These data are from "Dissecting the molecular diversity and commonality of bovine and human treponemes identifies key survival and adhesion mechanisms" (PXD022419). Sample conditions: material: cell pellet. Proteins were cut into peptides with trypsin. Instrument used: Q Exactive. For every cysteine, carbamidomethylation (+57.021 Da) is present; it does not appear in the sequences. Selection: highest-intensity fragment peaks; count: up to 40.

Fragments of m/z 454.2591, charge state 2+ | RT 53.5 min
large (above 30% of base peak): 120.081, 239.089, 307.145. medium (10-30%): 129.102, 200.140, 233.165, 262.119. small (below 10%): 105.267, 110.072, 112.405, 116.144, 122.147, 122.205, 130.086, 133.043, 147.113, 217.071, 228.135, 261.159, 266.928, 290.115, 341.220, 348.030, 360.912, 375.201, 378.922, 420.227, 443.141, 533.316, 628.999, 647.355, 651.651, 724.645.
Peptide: LFNLLCK
Probability: 99%
Mods: only the fixed ones
Chemical formula: C42H70N10O10S
Calculated mass: 906.4997 Da
Mass error: +4.3 ppm
Share of listed intensity explained: 68%
From protein: Uncharacterized protein (HMPREF9195_00673, A0AA87NUT8)
Measured neutral mass: 906.504 Da
Residues the ladder does not order: L1-F2
Assignments:
- Imm-F, 120.081
- y1-H2O+, 129.102
- y1-NH3+, 130.086
- Imm-C(cam), 133.043
- y1+, 147.113
- internal-NL-CO, 200.140
- internal-NL, 228.135
- a2+, 233.165
- b2+, 261.159
- internal-FN, 262.119
- y2-NH3+, 290.115
- y2+, 307.145
- internal-NLL, 341.220
- b3+, 375.201
- y3+, 420.227
- y4+, 533.316
- y5+, 647.355